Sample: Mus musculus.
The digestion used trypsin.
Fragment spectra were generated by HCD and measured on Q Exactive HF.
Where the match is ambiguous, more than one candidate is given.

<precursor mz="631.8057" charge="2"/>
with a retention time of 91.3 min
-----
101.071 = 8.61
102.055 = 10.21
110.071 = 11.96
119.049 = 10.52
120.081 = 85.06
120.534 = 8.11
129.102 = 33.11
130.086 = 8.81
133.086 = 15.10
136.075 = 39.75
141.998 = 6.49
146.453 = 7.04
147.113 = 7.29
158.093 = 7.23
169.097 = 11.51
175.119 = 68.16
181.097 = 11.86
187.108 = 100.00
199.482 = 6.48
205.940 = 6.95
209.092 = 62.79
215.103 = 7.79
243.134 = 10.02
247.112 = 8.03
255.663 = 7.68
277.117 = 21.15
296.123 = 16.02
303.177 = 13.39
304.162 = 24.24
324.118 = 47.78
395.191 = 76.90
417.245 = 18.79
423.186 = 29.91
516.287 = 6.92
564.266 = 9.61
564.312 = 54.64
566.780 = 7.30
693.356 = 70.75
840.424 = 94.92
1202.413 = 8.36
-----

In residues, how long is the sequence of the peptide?
Number of residues: 10.

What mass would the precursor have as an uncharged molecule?
1261.597 Da, the result of (m/z minus 1.00728) times 2.

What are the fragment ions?
175.119 (y1 +R) | 304.162 (y2 +E) | 417.245 (y3 +L) | 564.312 (y4 +F) | 693.356 (y5 +E) | 840.424 (y6 +F) | 209.092 (b2 +[Gln->pyro-Glu]-QP) | 324.118 (b3 +D) | 423.186 (b4 +V) | 158.093 (y1-NH3) | 181.097 (a2) | 296.123 (a3) | 395.191 (a4) | 187.108 (int. DV-CO) | 215.103 (int. DV) | 243.134 (int. LE) | 277.117 (int. FE) | 101.071 (Q immonium) | 102.055 (E immonium) | 120.081 (F immonium)

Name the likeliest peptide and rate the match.
[Gln->pyro-Glu]-QPDVFEFLER (confidence 99%)